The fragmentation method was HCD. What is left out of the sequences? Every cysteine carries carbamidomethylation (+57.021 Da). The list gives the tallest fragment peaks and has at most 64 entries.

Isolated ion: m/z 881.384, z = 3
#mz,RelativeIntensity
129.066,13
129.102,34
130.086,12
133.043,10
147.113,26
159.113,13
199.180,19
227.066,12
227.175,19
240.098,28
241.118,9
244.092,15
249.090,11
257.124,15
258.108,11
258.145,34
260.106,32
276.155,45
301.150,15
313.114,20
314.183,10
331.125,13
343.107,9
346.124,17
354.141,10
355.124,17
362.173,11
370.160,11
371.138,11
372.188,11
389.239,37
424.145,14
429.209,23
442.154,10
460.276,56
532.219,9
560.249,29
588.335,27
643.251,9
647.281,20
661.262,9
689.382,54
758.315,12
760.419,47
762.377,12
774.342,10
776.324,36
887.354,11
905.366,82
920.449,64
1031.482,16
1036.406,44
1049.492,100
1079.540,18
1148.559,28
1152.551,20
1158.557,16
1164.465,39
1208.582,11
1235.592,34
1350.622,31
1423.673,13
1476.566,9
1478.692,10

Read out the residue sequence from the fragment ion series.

The precursor is at m/z 881.384, its charge is 3+, and its neutral mass is 2641.130 Da.

y ions: C-terminus first, starting mass water plus a proton (19.018):
y1 147.113: +128.095 = K
y2 276.155: +129.042 = E
y3 389.239: +113.084 = L/I
y4 460.276: +71.037 = A
y5 588.335: +128.059 = Q
y6 689.382: +101.047 = T
y7 760.419: +71.037 = A
y8 920.449: +160.030 = C(+57.02)
y9 1049.492: +129.043 = E
y10 1148.559: +99.067 = V
y11 1235.592: +87.033 = S
y12 1350.622: +115.030 = D
Step from the last y ion to MH+: 1291.52 = an unread stretch

For the b series, read from the N-terminus and start from a proton (1.007):
b(n) 314.183: +313.176 = an unread stretch
b(n) 429.209: +115.026 = D
b(n) 560.249: +131.040 = M
b(n) 647.281: +87.032 = S
b(n) 776.324: +129.043 = E
b(n) 905.366: +129.042 = E
b(n) 1036.406: +131.040 = M
b(n) 1164.465: +128.059 = Q

The complement of y 1350.622 lies 128.06 from b 1164.465: Q

From these steps alone: {313.176}DMSEEMQQDSVECATQALEK. L is written for L/I.

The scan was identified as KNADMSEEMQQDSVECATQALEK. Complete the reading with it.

- KNA: calculated 313.175, observed 313.176
Peptide mass: 2641.131 Da (calculated).

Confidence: 0.99
Fragment annotation: 1049.492 is y9, 905.366 is b8, 920.449 is y8, 460.276 is y4, 689.382 is y6, 760.419 is y7, 276.155 is y2, 1036.406 is b9, 1164.465 is b10, 389.239 is y3, 776.324 is b7, 1235.592 is y11, 129.102 is y1-H2O, 258.145 is y2-H2O, 260.106 is MQ internal, 1350.622 is y12, 560.249 is b5, 1148.559 is y10, 588.335 is y5, 147.113 is y1, 429.209 is b4, 647.281 is b6, 313.114 is QDS-H2O internal, 346.124 is SEE internal, 1031.482 is y9-H2O, 301.150 is ATQ internal, 257.124 is QQ internal, 244.092 is QD internal, 331.125 is QDS internal, 130.086 is y1-NH3, 758.315 is b7-H2O, 887.354 is b8-H2O, 372.188 is ATQA internal, 314.183 is b3, 133.043 is immonium C(cam), 1476.566 is b13-H2O